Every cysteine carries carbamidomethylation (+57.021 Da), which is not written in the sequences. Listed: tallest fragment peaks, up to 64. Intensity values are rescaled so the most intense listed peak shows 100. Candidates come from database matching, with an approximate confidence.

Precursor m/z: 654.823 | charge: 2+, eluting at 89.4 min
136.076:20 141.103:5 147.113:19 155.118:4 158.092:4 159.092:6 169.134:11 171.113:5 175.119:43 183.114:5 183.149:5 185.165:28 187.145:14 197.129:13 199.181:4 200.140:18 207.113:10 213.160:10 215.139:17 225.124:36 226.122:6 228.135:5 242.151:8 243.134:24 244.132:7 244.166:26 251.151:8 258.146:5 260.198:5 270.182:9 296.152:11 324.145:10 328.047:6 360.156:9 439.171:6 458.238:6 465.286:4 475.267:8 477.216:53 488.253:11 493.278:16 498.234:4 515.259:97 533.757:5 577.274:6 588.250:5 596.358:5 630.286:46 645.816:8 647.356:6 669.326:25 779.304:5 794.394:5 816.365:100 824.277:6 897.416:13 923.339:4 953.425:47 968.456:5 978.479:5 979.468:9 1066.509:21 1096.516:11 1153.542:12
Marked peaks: y1 175.119, y4 458.238, y5 515.259, y6 630.286, y7 816.365, y8 953.425, y8(2+) 477.216, y9 1066.509, y9(2+) 533.757, y10 1153.542, y10(2+) 577.274, b2 243.134, b4 493.278, y1-17 158.092, y5-17 498.234, b2-18 225.124, b4-18 475.267, a2 215.139, a4 465.286, prec-18(2+) 645.816, int IH 251.151, int HW-28 296.152, int HW 324.145, int HWD 439.171, imm W 159.092
Candidate sequences:
* [Acetyl]-ISIHWDGPADR, 0.90
Theoretical neutral mass: 1307.6258 Da | Share of listed intensity explained: 61% | Backbone bonds with an ion: 8 of 10 | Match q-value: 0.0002

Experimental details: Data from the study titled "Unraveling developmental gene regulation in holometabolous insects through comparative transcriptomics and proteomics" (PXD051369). Organism(s): Bombyx mori. The sample: material: whole animal; time: pupa, day 3 post-pupation; stage: pupa. The proteins underwent trypsin digestion. Precursors were fragmented using HCD; instrument: Orbitrap Exploris 480.